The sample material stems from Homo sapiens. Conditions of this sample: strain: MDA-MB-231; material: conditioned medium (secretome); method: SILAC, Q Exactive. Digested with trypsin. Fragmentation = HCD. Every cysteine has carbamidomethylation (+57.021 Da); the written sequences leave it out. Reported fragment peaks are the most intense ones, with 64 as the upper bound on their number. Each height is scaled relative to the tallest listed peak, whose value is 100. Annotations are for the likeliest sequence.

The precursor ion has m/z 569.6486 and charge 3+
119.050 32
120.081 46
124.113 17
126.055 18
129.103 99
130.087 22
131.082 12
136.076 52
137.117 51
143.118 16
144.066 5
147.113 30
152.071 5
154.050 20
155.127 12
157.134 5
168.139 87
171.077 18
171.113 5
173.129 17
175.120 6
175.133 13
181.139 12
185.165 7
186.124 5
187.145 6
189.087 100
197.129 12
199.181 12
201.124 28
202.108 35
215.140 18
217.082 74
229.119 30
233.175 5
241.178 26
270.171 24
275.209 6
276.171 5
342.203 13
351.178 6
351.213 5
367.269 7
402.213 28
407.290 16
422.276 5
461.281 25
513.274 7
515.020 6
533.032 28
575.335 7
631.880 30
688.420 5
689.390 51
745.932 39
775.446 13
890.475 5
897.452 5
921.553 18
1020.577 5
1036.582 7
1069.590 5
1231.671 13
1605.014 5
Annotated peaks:
imm(F)	120.081
y1-H2O+	129.103
y1-NH3+	130.087
y1+	147.113
a2+	189.087
b2+	217.082
y2+	275.209
int. IDL	342.203
y3+	422.276
y7++	461.281
y9++	575.335
y10++	631.880
y11++	689.390
y12++	745.932
y7+	921.553
y8+	1036.582
Candidate: SEIDLLDIRTEFKK
P(correct): 99%
PTMs: none; Molecular formula: C76H127N19O25; Calculated monoisotopic mass: 1705.9251 Da; Precursor error: -0.6 ppm; Share of listed intensity explained: 42%; Bond coverage: 9 of 13; Source protein: Annexin A3 (ANXA3, P12429); Position in protein: 280-293; Taxon: Homo sapiens